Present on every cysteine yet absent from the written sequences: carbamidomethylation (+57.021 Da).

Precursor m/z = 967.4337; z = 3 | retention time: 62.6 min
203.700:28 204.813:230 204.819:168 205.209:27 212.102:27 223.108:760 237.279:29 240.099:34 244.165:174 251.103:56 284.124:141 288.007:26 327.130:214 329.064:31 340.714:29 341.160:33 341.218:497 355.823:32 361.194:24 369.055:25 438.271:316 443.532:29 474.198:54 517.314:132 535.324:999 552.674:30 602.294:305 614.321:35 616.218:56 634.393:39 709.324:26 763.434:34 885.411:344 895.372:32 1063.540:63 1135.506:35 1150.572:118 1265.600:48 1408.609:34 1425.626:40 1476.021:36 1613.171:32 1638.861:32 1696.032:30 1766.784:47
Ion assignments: 244.165 is y2; 341.218 is y3; 438.271 is y4; 535.324 is y5; 634.393 is y6; 763.434 is y7; 1063.540 is y10; 1150.572 is y11; 1265.600 is y12; 1425.626 is y13; 251.103 is b2; 1135.506 is b11; 1408.609 is y13-NH3; 223.108 is a2; 212.102 is internal-PGG; 284.124 is internal-PAD; 327.130 is internal-PGGD; 341.160 is internal-PGW; 474.198 is internal-PGGDF; 602.294 is internal-PGGDFK; 616.218 is internal-PGWCD
Candidate: SYPGGDFKPADPGWCDSNGEEVPPPPK [90%]
Modified residues: only the fixed ones
Explained intensity: 73%
Bonds covered: 12 of 26
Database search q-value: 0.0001

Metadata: Peptides were produced with trypsin as the protease. Spectra were acquired on Q Exactive.